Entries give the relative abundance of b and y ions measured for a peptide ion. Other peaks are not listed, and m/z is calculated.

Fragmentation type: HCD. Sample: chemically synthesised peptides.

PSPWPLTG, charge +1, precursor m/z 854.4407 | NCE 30
177.087 7 y2
185.092 5 b2
282.145 10 b3
290.171 3 y3
387.224 100 y4
468.224 29 b4
565.277 6 b5
573.303 14 y5
670.356 28 y6
678.361 5 b6
757.388 6 y7

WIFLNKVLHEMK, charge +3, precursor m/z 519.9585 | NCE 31
147.113 11 y1
272.631 3 y4 2+
278.153 22 y2
300.171 15 b2
329.173 2 y5 2+
378.707 2 y6 2+
407.196 7 y3
442.755 4 y7 2+
447.239 3 b3
499.776 15 y8 2+
544.255 20 y4
556.318 20 y9 2+
629.852 100 y10 2+
640.861 1 b10 2+
657.339 22 y5
686.394 32 y11 2+
706.381 1 b11 2+
756.407 15 y6
884.502 7 y7
998.545 10 y8
1111.629 2 y9

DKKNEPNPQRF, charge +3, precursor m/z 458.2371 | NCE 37
166.086 2 y1
244.129 4 b2
274.153 21 y4 2+
308.158 1 b5 2+
322.187 6 y2
356.685 4 b6 2+
372.224 2 b3
379.701 1 y6 2+
413.706 1 b7 2+
450.246 15 y3
486.267 3 b4
547.299 100 y4
565.291 2 y9 2+
615.310 11 b5
661.342 8 y5
712.362 3 b6
758.394 7 y6

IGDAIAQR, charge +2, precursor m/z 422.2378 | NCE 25
171.113 18 b2
175.119 4 y1
286.140 16 b3
303.178 6 y2
357.177 18 b4
374.215 40 y3
470.261 4 b5
487.299 29 y4
558.336 24 y5
673.363 44 y6
730.384 100 y7

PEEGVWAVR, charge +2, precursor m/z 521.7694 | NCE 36
175.119 24 y1
227.103 48 b2
274.187 4 y2
345.224 11 y3
356.145 9 b3
413.167 6 b4
512.235 1 b5
531.304 36 y4
630.372 9 y5
687.394 59 y6
816.436 100 y7
945.479 89 y8

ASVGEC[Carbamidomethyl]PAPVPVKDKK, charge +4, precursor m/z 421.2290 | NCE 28
147.113 8 y1
159.076 11 b2
258.145 3 b3
275.208 22 y2
304.196 1 y8 3+
315.166 7 b4
357.729 31 y6 2+
360.225 17 y10 3+
390.235 3 y3
407.263 1 y7 2+
413.569 3 y11 3+
444.209 15 b5
455.790 66 y8 2+
491.308 16 y9 2+
518.330 6 y4
539.835 50 y10 2+
604.240 27 b6
617.398 2 y5
619.850 7 y11 2+
701.292 2 b7
712.882 9 y13 2+
714.451 100 y6
813.519 4 y7
910.572 24 y8
981.609 2 y9
1078.662 2 y10

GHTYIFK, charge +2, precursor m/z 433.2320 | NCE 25
147.113 46 y1
195.088 100 b2
294.181 48 y2
296.135 21 b3
404.721 32 y6 2+
407.265 11 y3
459.199 19 b4
570.329 18 y4
572.283 27 b5
671.376 71 y5
719.351 11 b6

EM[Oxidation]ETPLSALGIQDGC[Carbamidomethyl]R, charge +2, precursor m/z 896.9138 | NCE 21
175.119 4 y1
277.085 9 b2
392.171 10 y3
406.128 9 b3
507.176 41 b4
635.257 39 y5
643.830 34 y12 2+
694.354 7 y13 2+
717.312 11 b6
748.341 10 y6
758.875 3 y14 2+
804.344 7 b7
805.362 67 y7
832.393 2 y15 2+
875.382 13 b8
918.446 32 y8
988.466 20 b9
989.483 32 y9
1045.487 4 b10
1076.515 42 y10
1158.571 12 b11
1189.599 3 y11
1286.630 100 b12
1387.700 8 y13
1401.657 3 b13
1516.742 8 y14
1618.709 1 b15

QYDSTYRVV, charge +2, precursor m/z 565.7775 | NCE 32
118.086 5 y1
217.155 4 y2
292.129 5 b2
319.187 1 y5 2+
373.256 17 y3
407.156 2 b3
457.704 2 b7 2+
507.238 20 b8 2+
536.319 51 y4
637.367 45 y5
724.399 69 y6
839.426 100 y7
1002.489 16 y8

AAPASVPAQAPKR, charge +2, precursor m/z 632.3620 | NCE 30
175.119 8 y1
240.134 7 b3
311.171 10 b4
384.230 6 y7 2+
398.203 4 b5
400.267 2 y3
433.764 2 y8 2+
471.304 2 y4
477.280 2 y9 2+
497.272 5 b6
561.325 62 y11 2+
596.844 2 y12 2+
599.362 2 y5
670.399 2 y6
767.452 100 y7
866.521 6 y8
953.553 13 y9
1024.590 5 y10
1121.643 3 y11

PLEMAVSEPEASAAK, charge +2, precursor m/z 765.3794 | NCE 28
147.113 3 y1
211.144 39 b2
218.150 5 y2
289.187 4 y3
340.187 71 b3
376.219 8 y4
447.256 8 y5
471.227 28 b4
542.264 49 b5
641.333 30 b6
673.352 55 y7
728.365 6 b7
802.394 19 y8
857.407 7 b8
889.426 100 y9
988.495 64 y10
1059.532 49 y11
1190.572 32 y12
1319.615 34 y13
1432.699 4 y14

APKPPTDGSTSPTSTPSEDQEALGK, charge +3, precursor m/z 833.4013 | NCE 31
147.113 4 y1
169.097 8 b2
204.134 18 y2
297.192 10 b3
317.218 9 y3
388.255 10 y4
394.245 2 b4
517.298 6 y5
520.256 1 b11 2+
537.259 44 y10 2+
587.783 4 y11 2+
645.357 10 y6
707.372 4 b7
713.346 3 b15 2+
730.349 6 y14 2+
760.384 11 y7
764.394 2 b8
851.426 4 b9
889.426 7 y8
927.424 3 b19 2+
952.473 5 b10
976.458 21 y9
1039.505 24 b11
1073.511 100 y10
1101.506 2 y22 2+
1174.559 11 y11
1176.546 2 b24 2+
1237.606 4 b13
1261.591 12 y12
1324.638 3 b14
1362.638 6 y13
1425.686 5 b15
1459.691 6 y14

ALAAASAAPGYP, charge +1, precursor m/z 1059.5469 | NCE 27
116.071 2 y1
185.128 1 b2
256.166 6 b3
279.134 9 y2
327.203 17 b4
336.155 2 y3
398.240 23 b5
433.208 100 y4
485.272 30 b6
504.245 26 y5
556.309 79 b7
627.346 58 b8
724.399 1 b9
781.420 6 b10
944.484 15 b11